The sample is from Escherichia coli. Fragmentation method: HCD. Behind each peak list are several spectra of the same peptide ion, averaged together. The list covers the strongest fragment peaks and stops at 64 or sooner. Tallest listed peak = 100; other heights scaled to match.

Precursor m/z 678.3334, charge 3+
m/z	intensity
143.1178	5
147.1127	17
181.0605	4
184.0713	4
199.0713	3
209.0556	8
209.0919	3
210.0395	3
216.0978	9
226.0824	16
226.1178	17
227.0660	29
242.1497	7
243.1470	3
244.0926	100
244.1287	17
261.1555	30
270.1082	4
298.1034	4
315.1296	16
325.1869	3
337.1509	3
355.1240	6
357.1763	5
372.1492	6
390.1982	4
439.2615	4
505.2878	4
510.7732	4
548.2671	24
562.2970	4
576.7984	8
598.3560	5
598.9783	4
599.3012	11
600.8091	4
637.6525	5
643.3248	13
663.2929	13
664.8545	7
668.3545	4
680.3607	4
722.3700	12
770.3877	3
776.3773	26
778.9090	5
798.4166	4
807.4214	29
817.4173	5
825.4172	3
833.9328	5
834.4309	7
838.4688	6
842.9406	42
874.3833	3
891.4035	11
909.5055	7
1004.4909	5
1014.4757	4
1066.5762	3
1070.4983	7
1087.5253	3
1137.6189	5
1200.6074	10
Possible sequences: {"DQAGIDKIM[Carbamidomethyl]IDLDGTENK": "95%"}
Explained intensity: 54%
Species: Escherichia coli
What each peak is: 244.09 (b2+), 261.16 (y2+), 227.07 (b2-NH3+), 776.38 (y7+), 548.27 (y5+), 244.13 (y2-NH3+), 147.11 (y1+), 315.13 (b3+), 226.08 (b2-H2O+), 663.29 (y6+), 891.40 (y8+), 216.10 (a2+), 242.15 (internal-AGI), 372.15 (b4+), 355.12 (b4-NH3+), 357.18 (internal-AGID), 1004.49 (y9+), 298.10 (b3-NH3+), 390.20 (y3+), 243.15 (y2-H2O+), 874.38 (y8-NH3+)